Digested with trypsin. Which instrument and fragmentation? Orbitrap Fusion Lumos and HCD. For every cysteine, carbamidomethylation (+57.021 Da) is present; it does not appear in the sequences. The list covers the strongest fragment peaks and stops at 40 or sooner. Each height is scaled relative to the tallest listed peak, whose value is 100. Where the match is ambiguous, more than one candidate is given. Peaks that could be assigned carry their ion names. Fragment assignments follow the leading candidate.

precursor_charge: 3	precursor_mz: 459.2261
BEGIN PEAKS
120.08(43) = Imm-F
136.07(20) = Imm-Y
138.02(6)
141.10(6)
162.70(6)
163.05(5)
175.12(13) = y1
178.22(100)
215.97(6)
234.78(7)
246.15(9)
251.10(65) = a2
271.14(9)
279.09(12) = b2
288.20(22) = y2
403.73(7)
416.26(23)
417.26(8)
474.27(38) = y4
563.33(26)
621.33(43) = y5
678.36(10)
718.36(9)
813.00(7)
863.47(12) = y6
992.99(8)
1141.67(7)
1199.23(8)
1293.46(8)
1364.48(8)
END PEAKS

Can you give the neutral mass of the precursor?
1374.656 Da, found by subtracting 1.00728 from the m/z and multiplying the difference by 3.

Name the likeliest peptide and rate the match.
1. DYFSK[GG]FGEIR: firm